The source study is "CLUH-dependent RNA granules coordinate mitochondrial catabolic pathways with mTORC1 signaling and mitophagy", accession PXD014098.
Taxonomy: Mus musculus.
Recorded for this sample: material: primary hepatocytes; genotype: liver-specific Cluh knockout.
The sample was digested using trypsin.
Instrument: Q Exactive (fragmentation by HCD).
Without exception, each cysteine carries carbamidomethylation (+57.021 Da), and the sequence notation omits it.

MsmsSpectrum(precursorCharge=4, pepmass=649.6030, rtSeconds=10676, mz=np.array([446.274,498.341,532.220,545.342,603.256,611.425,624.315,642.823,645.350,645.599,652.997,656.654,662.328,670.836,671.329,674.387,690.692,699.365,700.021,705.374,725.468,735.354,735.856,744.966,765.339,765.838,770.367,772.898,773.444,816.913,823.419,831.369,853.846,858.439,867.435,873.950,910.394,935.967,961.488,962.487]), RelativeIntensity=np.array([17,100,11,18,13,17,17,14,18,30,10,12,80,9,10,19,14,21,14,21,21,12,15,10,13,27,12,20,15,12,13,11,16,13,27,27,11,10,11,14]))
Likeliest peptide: RMEDALDNYVIRGVTHNIPLLR
How sure: 0.90
Modifications: none
Elemental formula: C113H187N35O33S
Error: +3.0 ppm
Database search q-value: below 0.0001
Species: Mus musculus
Measured neutral mass: 2594.383 Da
Order taken from the database: R1-D4, L6-D7, N8-V14, P19-R22
Explained peaks: y(4) (498.341); b(4) (532.220); b(5) (603.256); y(5) (611.425); b(16)+++ (624.315); precursor-NH3++++ (645.350); precursor-NH3++++ iso1 (645.599); b(17)+++ (662.328); b(18)+++ (700.021); y(6) (725.468); b(14)++ (816.913); b(7) (831.369); b(15)-H2O++ (858.439); b(15)++ (867.435); b(16)++ (935.967)